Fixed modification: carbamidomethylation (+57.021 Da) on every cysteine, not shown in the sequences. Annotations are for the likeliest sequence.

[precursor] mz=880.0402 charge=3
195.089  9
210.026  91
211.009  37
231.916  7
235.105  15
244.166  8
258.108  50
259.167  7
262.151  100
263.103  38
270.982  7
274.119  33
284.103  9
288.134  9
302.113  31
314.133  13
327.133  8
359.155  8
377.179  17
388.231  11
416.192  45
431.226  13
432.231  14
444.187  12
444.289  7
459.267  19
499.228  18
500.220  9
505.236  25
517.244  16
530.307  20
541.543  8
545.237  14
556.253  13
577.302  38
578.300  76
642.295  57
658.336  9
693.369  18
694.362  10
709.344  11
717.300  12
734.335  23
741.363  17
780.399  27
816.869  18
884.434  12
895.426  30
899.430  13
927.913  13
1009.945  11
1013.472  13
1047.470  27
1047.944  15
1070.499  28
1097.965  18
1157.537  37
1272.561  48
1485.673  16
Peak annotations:
y_2 +SR: 262.15
y_3 +D: 377.18
y_4 +Q: 505.24
y_5 +H: 642.30
y_6 +V: 741.36
y_8 +SA: 899.43
y_10 +GG: 1013.47
y_11 +G: 1070.50
y_12 +S: 1157.54
y_13 +D: 1272.56
y_16 +GGV: 1485.67
y_17++ +F: 816.87
y_23++: 1097.97
b_3 +AAD: 258.11
b_4 +W: 444.19
b_5 +T: 545.24
y_16-H2O++: 734.34
a_4: 416.19
a_5: 517.24
int(GVDS): 359.16
Likeliest peptide: AADWTSDGSDFGGVDSGGGSAVHQDSR
ID confidence: very high
Close rivals: -
PTMs: none | Precursor mass error: +0.9 ppm | Explained intensity: 43% | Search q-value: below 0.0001 | Protein's organism: Leishmania tarentolae

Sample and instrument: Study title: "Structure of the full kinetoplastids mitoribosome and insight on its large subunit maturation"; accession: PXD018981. Species listed for the study: Leishmania tarentolae and Trypanosoma cruzi cruzi. Protease for the digest: trypsin. Instrument | Q Exactive.